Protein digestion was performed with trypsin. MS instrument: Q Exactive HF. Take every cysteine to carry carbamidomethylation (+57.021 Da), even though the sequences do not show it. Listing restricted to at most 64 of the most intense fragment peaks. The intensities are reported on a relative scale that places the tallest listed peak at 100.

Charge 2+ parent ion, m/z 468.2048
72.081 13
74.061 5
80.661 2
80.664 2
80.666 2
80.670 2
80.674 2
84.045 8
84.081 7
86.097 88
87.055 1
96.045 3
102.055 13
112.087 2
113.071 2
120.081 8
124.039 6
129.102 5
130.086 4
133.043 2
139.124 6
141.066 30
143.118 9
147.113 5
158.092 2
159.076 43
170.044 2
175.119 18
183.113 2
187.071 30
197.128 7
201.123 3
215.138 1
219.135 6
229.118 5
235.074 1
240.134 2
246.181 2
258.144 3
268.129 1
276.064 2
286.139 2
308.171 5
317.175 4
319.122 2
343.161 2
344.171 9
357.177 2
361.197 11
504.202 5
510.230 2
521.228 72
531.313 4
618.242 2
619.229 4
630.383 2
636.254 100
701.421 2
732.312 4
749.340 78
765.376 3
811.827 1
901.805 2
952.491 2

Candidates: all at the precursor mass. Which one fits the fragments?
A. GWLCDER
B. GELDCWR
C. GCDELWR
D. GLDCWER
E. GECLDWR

Option B.

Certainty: 99%
Fragment matches: imm. E-H2O (84.045), imm. L/I (86.097), imm. E (102.055), imm. R-NH3 (112.087), imm. C(cam) (133.043), y1-NH3 (158.092), a2 (159.076), y1 (175.119), b2 (187.071), int(LD-CO) (201.123), int(LD) (229.118), int(DC) (276.064), y2-NH3 (344.171), y2 (361.197), y3-NH3 (504.202), y3 (521.228), y4-H2O (618.242), y4-NH3 (619.229), y4 (636.254), y5-NH3 (732.312), y5 (749.340)